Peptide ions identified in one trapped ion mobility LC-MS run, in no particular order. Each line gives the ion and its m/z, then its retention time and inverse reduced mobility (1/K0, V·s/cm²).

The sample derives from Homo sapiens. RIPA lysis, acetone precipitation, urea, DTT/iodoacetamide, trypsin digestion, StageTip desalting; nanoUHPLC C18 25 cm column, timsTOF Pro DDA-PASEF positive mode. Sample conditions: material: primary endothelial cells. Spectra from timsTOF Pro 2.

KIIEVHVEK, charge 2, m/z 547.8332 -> 1/K0 0.865, RT 16.0 min
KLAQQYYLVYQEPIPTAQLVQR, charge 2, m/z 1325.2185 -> 1/K0 1.366, RT 47.8 min
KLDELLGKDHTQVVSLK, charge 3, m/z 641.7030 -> 1/K0 0.914, RT 27.5 min
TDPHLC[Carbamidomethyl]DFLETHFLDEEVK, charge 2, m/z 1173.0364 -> 1/K0 1.275, RT 51.7 min
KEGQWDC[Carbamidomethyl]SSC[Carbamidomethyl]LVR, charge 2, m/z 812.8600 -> 1/K0 1.039, RT 18.1 min
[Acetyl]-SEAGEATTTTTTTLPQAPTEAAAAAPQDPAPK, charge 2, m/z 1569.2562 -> 1/K0 1.412, RT 33.8 min
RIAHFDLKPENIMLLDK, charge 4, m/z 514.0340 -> 1/K0 0.837, RT 42.4 min
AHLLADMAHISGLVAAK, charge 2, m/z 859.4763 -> 1/K0 1.172, RT 43.1 min
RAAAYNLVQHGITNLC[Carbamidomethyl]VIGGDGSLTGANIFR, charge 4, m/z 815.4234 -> 1/K0 1.065, RT 54.1 min
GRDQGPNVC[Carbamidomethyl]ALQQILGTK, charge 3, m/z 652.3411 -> 1/K0 0.833, RT 43.5 min
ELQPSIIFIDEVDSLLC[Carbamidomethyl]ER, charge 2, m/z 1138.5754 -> 1/K0 1.304, RT 64.0 min
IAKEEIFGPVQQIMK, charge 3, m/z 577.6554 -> 1/K0 0.795, RT 44.1 min
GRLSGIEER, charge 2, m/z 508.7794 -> 1/K0 0.886, RT 9.2 min
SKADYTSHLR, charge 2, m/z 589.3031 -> 1/K0 0.917, RT 7.7 min
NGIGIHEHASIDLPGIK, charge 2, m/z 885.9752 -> 1/K0 1.131, RT 33.0 min
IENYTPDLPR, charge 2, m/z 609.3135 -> 1/K0 0.912, RT 24.3 min
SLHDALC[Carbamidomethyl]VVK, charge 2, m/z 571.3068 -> 1/K0 0.918, RT 21.4 min
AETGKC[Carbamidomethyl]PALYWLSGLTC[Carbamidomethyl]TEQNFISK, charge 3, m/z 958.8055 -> 1/K0 1.042, RT 60.1 min
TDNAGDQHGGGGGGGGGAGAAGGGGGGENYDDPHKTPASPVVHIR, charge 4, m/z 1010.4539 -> 1/K0 1.172, RT 15.4 min
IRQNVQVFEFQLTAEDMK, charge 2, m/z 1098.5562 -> 1/K0 1.244, RT 46.5 min
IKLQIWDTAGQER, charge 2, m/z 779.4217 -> 1/K0 1.058, RT 34.0 min
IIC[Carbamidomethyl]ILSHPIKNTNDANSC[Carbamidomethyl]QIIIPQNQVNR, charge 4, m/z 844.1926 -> 1/K0 1.050, RT 38.8 min
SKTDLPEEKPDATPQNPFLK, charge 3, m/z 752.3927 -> 1/K0 0.945, RT 27.6 min
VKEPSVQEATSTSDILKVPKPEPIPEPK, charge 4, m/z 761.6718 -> 1/K0 1.042, RT 36.4 min
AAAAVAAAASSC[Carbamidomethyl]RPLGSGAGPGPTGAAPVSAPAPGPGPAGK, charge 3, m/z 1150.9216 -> 1/K0 1.197, RT 30.0 min
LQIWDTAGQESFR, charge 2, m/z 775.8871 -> 1/K0 1.042, RT 38.9 min
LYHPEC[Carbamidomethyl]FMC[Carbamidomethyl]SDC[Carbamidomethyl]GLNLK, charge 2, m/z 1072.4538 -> 1/K0 1.220, RT 37.0 min
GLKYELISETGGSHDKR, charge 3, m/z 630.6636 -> 1/K0 0.953, RT 16.8 min
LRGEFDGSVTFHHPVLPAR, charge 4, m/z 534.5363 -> 1/K0 0.881, RT 28.5 min
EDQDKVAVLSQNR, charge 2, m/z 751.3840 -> 1/K0 0.987, RT 13.5 min
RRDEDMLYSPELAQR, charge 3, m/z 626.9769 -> 1/K0 0.876, RT 22.7 min
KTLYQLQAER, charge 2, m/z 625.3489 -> 1/K0 0.966, RT 14.9 min
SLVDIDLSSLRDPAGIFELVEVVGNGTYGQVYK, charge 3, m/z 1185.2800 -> 1/K0 1.193, RT 63.9 min
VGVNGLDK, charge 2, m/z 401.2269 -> 1/K0 0.736, RT 12.1 min
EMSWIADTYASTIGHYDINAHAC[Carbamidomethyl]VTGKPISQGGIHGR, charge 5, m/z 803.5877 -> 1/K0 1.030, RT 47.5 min
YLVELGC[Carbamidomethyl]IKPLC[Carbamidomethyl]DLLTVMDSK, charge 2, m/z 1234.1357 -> 1/K0 1.365, RT 62.3 min
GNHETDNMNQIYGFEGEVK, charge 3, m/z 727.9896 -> 1/K0 0.881, RT 30.1 min
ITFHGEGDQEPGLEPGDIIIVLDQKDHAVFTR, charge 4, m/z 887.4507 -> 1/K0 1.126, RT 55.0 min
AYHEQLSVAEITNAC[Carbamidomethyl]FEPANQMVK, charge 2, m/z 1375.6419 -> 1/K0 1.420, RT 44.8 min
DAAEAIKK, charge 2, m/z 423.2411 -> 1/K0 0.783, RT 6.6 min
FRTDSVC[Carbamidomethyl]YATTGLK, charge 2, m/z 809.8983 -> 1/K0 1.079, RT 22.3 min
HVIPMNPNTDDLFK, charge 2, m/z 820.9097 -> 1/K0 1.073, RT 36.0 min
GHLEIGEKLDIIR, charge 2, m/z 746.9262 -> 1/K0 1.084, RT 32.3 min
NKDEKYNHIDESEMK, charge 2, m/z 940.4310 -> 1/K0 1.124, RT 8.5 min
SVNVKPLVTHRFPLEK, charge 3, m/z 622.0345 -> 1/K0 0.933, RT 26.2 min
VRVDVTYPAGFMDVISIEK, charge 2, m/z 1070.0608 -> 1/K0 1.248, RT 55.8 min
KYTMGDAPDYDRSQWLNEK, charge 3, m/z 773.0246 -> 1/K0 0.958, RT 25.2 min
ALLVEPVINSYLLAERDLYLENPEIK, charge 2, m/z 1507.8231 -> 1/K0 1.513, RT 61.4 min
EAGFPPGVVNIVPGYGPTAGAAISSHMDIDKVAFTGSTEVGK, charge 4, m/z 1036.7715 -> 1/K0 1.196, RT 56.8 min
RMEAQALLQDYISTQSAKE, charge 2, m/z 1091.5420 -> 1/K0 1.242, RT 43.0 min
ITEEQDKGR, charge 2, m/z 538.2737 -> 1/K0 0.854, RT 11.2 min
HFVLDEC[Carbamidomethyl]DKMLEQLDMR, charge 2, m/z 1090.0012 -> 1/K0 1.229, RT 46.1 min
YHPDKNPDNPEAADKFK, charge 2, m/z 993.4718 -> 1/K0 1.138, RT 9.6 min